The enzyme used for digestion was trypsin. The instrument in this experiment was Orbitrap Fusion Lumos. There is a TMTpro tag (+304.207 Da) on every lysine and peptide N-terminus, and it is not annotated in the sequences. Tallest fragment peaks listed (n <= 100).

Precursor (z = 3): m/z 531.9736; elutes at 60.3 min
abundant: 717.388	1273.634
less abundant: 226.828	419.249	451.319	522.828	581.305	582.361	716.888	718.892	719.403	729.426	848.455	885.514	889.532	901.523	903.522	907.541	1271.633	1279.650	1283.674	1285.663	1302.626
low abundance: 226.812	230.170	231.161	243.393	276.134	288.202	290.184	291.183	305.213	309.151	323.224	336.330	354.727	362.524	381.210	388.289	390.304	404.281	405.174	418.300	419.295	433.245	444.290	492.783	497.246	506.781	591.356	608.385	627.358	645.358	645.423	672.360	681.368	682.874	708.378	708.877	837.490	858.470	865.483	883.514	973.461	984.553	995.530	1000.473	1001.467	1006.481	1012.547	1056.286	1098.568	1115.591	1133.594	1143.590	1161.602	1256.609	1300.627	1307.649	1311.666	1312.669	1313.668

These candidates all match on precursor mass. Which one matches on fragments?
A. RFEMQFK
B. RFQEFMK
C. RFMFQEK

B
b and y ions with a match: 5 for A, 12 for B and 5 for C.

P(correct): 99%
Peak labels: 231.161 -> b1 2+, 305.213 -> tag ion, 433.245 -> b4 2+, 451.319 -> y1, 506.781 -> b5 2+, 582.361 -> y2, 591.356 -> b2-NH3, 608.385 -> b2, 729.426 -> y3, 837.490 -> a4, 848.455 -> b4-NH3, 858.470 -> y4, 865.483 -> b4, 984.553 -> a5, 995.530 -> b5-NH3, 1012.547 -> b5, 1115.591 -> y6-H2O, 1133.594 -> y6, 1143.590 -> b6